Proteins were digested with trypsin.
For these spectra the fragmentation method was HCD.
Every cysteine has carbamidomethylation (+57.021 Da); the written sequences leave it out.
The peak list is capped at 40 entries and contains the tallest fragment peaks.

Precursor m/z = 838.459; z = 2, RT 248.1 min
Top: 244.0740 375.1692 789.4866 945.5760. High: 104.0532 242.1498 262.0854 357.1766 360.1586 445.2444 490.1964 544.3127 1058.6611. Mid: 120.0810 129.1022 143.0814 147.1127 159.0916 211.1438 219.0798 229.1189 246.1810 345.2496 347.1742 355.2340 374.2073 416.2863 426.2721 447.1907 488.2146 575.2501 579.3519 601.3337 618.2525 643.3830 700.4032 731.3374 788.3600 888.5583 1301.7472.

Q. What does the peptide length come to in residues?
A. 15 residues.

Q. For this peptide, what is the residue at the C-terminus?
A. K = lysine.

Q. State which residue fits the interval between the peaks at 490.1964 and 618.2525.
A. Taking the difference yields 128.0561, in agreement with glutamine (Q), residue mass 128.0586.

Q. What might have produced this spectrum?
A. (carb)-SMLDQLGVPLYAVVK
Estimated probability: 0.99
Lower-ranked matches: none

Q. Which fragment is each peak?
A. 104.0532 immonium M, 129.1022 y1-H2O, 147.1127 y1, 211.1438 int(PL), 229.1189 int(LD), 242.1498 int(QL), 244.0740 b2-H2O, 246.1810 y2, 262.0854 b2, 345.2496 y3, 347.1742 a3, 357.1766 int(LDQ), 360.1586 int(MLD), 374.2073 int(PLY), 375.1692 b3, 416.2863 y4, 445.2444 int(PLYA), 488.2146 int(MLDQ), 490.1964 b4, 544.3127 int(PLYAV), 579.3519 y5, 618.2525 b5, 643.3830 int(PLYAVV), 731.3374 b6, 788.3600 b7, 789.4866 y7, 888.5583 y8, 945.5760 y9, 1058.6611 y10, 1301.7472 y12

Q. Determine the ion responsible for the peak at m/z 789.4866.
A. m/z 789.4866 corresponds to y7, i.e. the last 7 residues (PLYAVVK), charge 1+.

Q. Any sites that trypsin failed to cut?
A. Missed sites: 0.

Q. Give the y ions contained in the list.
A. y1, y2, y3, y4, y5, y7, y8, y9, y10 and y12.

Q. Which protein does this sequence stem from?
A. Peroxiredoxin-like 2A (PRXL2A, Q9BRX8), residues 100 to 114.